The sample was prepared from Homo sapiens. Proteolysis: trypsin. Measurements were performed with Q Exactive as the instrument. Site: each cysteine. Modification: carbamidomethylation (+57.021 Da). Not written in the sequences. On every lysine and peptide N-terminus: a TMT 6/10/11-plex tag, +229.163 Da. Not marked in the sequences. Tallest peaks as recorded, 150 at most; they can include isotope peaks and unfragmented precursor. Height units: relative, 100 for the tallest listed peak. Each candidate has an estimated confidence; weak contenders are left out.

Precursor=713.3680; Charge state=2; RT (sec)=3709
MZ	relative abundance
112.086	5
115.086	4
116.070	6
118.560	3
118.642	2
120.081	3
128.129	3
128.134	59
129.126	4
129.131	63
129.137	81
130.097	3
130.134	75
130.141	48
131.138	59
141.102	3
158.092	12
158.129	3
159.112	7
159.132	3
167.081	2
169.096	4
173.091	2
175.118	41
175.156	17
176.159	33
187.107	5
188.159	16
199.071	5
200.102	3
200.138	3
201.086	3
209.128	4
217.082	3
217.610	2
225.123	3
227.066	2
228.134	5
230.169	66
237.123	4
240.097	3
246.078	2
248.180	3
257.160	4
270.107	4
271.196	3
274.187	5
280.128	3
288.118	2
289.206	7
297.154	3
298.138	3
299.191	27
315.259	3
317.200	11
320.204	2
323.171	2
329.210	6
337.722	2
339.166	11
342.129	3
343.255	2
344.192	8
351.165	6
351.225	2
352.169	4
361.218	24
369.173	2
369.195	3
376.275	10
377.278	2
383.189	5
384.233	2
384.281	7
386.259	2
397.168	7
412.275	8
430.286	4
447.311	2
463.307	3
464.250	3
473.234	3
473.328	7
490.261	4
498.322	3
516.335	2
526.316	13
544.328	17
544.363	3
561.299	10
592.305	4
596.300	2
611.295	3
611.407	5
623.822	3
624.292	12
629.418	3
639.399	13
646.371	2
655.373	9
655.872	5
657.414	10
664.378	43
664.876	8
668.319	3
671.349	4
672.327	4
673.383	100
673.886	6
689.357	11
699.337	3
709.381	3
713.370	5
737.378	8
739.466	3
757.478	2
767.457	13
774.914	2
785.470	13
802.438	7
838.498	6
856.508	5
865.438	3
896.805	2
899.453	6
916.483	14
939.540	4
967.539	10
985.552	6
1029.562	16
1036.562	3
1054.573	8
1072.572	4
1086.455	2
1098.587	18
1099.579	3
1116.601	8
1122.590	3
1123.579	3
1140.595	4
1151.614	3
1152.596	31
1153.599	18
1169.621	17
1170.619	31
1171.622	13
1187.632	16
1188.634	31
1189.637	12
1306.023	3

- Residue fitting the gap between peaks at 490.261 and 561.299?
  Gap: 71.038 | Match: alanine (A) | Residue mass: 71.037

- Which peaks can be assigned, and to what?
  112.09 R-17 immonium | 128.13 reporter ion | 128.13 reporter ion | 129.13 reporter ion | 129.13 reporter ion | 129.14 reporter ion | 130.13 reporter ion | 130.14 reporter ion | 131.14 reporter ion | 158.09 y(1)-17 | 175.12 y(1) | 230.17 cleaved tag | 257.16 y(2)-17 | 270.11 int AES-18 | 274.19 y(2) | 288.12 int AES | 344.19 y(3)-17 | 361.22 y(3) | 369.17 a(1) | 397.17 b(1) | 412.28 b(2)-98 | 473.23 y(4)-17 | 490.26 y(4) | 526.32 b(3)-98 | 561.30 y(5) | 596.30 a(3) | 624.29 b(3) | 639.40 b(4)-98 | 664.38 parent-98(2+) | 664.88 parent-98(2+) isotope | 671.35 y(6)-18 | 672.33 y(6)-17 | 689.36 y(6) | 709.38 a(4) | 713.37 parent(2+) | 737.38 b(4) | 767.46 b(5)-98 | 802.44 y(7) | 838.50 b(6)-98 | 865.44 b(5) | 899.45 y(8)-17 | 916.48 y(8) | 967.54 b(7)-98 | 1029.56 y(9) | 1054.57 b(8)-98

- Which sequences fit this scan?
  S(ph)LNLQAESVR
Certainty: confident
Other contenders: n/a

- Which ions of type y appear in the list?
  y1, y2, y3, y4, y5, y6, y7, y8 and y9.